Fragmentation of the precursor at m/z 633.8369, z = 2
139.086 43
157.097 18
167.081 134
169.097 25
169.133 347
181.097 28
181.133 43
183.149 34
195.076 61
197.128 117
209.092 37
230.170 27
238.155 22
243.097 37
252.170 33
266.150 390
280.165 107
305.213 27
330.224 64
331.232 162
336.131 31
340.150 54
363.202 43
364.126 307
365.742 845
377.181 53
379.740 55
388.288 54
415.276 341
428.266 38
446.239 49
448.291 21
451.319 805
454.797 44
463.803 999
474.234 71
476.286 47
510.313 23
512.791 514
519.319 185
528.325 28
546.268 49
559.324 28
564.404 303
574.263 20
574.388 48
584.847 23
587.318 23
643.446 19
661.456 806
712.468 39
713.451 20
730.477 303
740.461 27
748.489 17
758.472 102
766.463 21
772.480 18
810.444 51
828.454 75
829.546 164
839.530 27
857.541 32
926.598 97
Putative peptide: (ac)-AEPVS(ph)PLK(tmtpro)
Certainty: firm, 99%
Modified residues: acetylation on the N-terminus, phosphorylation on S5 and a TMTpro tag on K8
Monoisotopic mass: 1265.6593 Da
Mass error: -0.1 ppm
Protein's organism: Homo sapiens
Observed mass: 1265.659 Da
Order not fixed by the main ion series: A1-E2
Identified fragments: {"169.13": "internal PV-28", "197.13": "internal PV", "243.10": "b2", "305.21": "tag ion", "340.15": "b3", "364.13": "internal PVS(ph)", "365.74": "y4-98^2", "415.28": "y5-98^2", "451.32": "y1", "463.80": "y6-98^2", "512.79": "y6^2", "528.33": "y7-98^2", "564.40": "y2", "574.26": "internal PVS(ph)PL", "584.85": "parent-98^2", "643.45": "y3-18", "661.46": "y3", "730.48": "y4-98", "810.44": "y4-18", "828.45": "y4", "829.55": "y5-98", "926.60": "y6-98"}

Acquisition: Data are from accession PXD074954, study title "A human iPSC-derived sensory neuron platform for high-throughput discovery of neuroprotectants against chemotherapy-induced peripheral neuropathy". The sample material stems from Homo sapiens. Conditions of this sample: run type: fraction series; extract: Fe-NTA phosphopeptide enrichment; fraction: 7. The proteins were cleaved with trypsin. Measured on Orbitrap Ascend (HCD).